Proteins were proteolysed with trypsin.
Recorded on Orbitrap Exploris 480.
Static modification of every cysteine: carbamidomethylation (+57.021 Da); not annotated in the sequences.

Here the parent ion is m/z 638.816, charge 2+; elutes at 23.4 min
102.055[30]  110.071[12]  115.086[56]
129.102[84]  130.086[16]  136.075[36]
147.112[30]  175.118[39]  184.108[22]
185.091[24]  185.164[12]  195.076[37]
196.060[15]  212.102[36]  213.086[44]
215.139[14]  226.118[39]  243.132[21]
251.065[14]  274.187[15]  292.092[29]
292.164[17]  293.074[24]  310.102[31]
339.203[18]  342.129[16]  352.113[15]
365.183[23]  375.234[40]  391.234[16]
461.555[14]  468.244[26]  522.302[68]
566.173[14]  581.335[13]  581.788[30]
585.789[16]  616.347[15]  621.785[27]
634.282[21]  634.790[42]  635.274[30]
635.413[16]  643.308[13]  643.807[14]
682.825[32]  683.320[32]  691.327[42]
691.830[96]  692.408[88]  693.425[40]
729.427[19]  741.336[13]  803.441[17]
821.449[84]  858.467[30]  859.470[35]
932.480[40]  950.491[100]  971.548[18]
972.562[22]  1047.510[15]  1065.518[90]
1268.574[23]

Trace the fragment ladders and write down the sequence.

The neutral mass of the precursor (m/z 638.816, 2+) is 1275.617 Da.

Take water plus a proton (19.018) as the start and read the y series from the C-terminus:
y1 175.118: +156.100 = R
y2 274.187: +99.069 = V
y3 375.234: +101.047 = T
y4 522.302: +147.068 = F
y6 692.408: +170.106 = possibly A + V, or G + L/I (order not shown)
y7 821.449: +129.041 = E
y8 950.491: +129.042 = E
y9 1065.518: +115.027 = D
Final y -> MH+: 211.11 = possibly N + P (order not shown)

Putting the steps together: {211.11}DEE{170.106}FTVR. This is not a full sequence.

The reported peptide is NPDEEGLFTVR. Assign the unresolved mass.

211.11 = NP (calculated 211.096)
170.106 = GL (calculated 170.106)
Peptide mass: 1275.610 Da (calculated).

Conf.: 90%
Fragment matches: 102.055 -> imm(E); 175.118 -> y1; 184.108 -> a2; 195.076 -> b2-17; 212.102 -> b2; 274.187 -> y2; 310.102 -> b3-17; 342.129 -> internal-PDE; 375.234 -> y3; 522.302 -> y4; 581.788 -> y10^2; 692.408 -> y6; 803.441 -> y7-18; 821.449 -> y7; 932.480 -> y8-18; 950.491 -> y8; 1047.510 -> y9-18; 1065.518 -> y9